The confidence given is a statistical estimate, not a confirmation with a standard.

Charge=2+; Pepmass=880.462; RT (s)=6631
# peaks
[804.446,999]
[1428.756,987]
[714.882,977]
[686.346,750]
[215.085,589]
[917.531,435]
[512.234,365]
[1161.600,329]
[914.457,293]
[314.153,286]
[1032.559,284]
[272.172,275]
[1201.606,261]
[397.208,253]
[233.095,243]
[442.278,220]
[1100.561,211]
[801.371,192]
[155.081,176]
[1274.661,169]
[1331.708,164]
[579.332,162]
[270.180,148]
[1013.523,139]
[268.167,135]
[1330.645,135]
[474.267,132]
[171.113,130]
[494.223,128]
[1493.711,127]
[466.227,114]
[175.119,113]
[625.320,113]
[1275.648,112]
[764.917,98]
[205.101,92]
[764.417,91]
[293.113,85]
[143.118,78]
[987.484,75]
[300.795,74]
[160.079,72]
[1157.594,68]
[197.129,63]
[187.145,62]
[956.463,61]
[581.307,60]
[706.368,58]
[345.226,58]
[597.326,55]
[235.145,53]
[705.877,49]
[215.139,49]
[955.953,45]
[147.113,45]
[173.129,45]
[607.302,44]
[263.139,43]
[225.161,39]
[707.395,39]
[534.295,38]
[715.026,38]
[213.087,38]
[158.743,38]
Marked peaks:
y1: 175.119
y2: 272.172
y4: 442.278
y5: 579.332
y6: 707.395
y7: 804.446
y8: 917.531
y9: 1032.559
y10: 1161.600
y10 2+: 581.307
y12: 1331.708
y13: 1428.756
y13 2+: 714.882
y14 2+: 764.417
b2: 233.095
y13-H2O 2+: 705.877
y13-NH3 2+: 706.368
b2-H2O: 215.085
b3-H2O: 314.153
a2: 205.101
internal GL-CO: 143.118
internal PG: 155.081
internal GL: 171.113
internal VP: 197.129
internal PGL: 268.167
internal PGLE: 397.208
internal PGLED: 512.234
internal PGLEDL: 625.320
y14 2+ M+1: 764.917
ID: MTVPGLEDLPQHGLPR, probability 0.99
Formula: C77H126N22O23S | Calculated monoisotopic mass: 1758.9087 Da | Intensity explained: 66% | Bonds covered: 12 of 15 | Protein: Fatty acid synthase (Fasn, P12785) | Taxon: Rattus norvegicus | Observed mass: 1758.909 Da

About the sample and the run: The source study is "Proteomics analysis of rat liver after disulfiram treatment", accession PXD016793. Taxonomy: Rattus norvegicus. Sample details: strain: Sprague-Dawley; material: liver; treatment: none (standard diet alone); dose: 0 mg/kg body weight; medium: standard diet; time: 12 weeks. Digestion: trypsin. Tandem mass spectra were obtained on Q Exactive by means of HCD fragmentation.